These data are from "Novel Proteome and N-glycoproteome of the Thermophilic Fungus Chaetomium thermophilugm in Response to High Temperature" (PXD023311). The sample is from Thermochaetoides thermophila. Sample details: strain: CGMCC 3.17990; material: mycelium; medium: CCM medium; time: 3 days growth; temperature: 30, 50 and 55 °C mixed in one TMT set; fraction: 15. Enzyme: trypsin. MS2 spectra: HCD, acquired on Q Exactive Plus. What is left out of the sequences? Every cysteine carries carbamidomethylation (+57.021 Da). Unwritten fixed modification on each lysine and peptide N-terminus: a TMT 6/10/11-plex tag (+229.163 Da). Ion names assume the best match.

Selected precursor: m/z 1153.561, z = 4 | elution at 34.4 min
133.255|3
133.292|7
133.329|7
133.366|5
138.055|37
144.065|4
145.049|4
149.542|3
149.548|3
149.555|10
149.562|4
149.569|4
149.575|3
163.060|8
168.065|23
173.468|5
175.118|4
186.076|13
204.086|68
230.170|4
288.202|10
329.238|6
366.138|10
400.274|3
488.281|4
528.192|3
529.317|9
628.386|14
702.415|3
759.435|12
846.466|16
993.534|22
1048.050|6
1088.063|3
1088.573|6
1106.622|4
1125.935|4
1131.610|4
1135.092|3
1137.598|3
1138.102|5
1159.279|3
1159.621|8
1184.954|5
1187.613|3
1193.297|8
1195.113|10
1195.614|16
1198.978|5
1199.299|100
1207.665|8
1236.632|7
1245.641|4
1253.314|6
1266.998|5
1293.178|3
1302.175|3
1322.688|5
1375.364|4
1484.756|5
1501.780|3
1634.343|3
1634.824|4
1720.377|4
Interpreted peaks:
| m/z | ion |
|---|---|
| 175.118 | y1 |
| 288.202 | y2 |
| 488.281 | y4 |
| 702.415 | y6 |
| 759.435 | y7 |
| 846.466 | y8 |
| 993.534 | y9 |
| 1106.622 | y10 |
| 1207.665 | y11 |
| 1322.688 | y12 |
| 329.238 | b1 |
| 400.274 | b2 |
| 529.317 | b3 |
| 628.386 | b4 |
| 1501.780 | b11 |
| 1484.756 | b11-17 |
| 1135.092 | b18-18^2+ |
| 138.055 | HexNAc fragment |
| 144.065 | HexNAc fragment |
| 168.065 | HexNAc-2H2O |
| 186.076 | HexNAc-H2O |
| 204.086 | HexNAc |
| 366.138 | HexHexNAc |
| 528.192 | Hex2HexNAc |
| 1131.610 | Y0^3+ |
| 1199.299 | Y1^3+ |
| 1266.998 | Y2^3+ |
| 230.170 | whole tag |
Match: VAEVPSFQWLDRN[+1216.4229]VTVDTLFSGTLAEIR at M+2 (confidence 0.90)
Molecular formula: C197[13C]4H319N40[15N]O81
Calculated mass: 4608.2208 Da
From protein: Glucanase (CTHT_0050750, G0SD43)
Measured neutral mass: 4610.215 Da (M+2 peak)
Order taken from the database: P5-D11, R12-V16, T23-L24, A25-E26